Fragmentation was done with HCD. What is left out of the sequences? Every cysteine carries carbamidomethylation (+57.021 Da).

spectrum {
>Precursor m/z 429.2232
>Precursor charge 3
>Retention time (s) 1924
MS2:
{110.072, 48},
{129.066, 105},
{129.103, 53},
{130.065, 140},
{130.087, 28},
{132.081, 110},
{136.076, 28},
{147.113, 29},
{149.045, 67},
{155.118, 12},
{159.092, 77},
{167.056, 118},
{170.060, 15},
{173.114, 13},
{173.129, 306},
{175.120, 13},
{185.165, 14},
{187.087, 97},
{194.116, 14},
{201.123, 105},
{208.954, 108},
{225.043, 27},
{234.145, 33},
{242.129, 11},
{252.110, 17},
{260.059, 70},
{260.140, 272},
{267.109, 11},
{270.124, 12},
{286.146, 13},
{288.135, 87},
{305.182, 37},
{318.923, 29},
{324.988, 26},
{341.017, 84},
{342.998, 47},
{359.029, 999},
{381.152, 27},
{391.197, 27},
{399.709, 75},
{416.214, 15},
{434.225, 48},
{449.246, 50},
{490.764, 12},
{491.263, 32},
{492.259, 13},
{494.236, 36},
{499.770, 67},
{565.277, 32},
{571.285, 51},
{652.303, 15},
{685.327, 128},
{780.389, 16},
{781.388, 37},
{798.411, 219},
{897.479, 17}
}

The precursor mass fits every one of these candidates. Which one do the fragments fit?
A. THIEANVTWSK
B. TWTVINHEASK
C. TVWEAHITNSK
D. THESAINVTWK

TWTVINHEASK, labeled B. Matched b and y ions: 2 for A, 13 for B, 3 for C and 1 for D.

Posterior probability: 98%
Peak identities: {"110.072": "imm. H", "129.103": "y1-H2O+", "130.087": "y1-NH3+", "147.113": "y1+", "159.092": "imm. W", "234.145": "y2+", "260.140": "a2+", "270.124": "b2-H2O+", "286.146": "y5++", "288.135": "b2+", "305.182": "y3+", "381.152": "internal-NHE", "391.197": "y7-NH3++", "399.709": "y7++", "416.214": "y4-H2O+", "434.225": "y4+", "449.246": "y8++", "490.764": "y9-H2O++", "494.236": "internal-INHE", "499.770": "y9++", "571.285": "y5+", "685.327": "y6+", "781.388": "y7-NH3+", "798.411": "y7+", "897.479": "y8+"}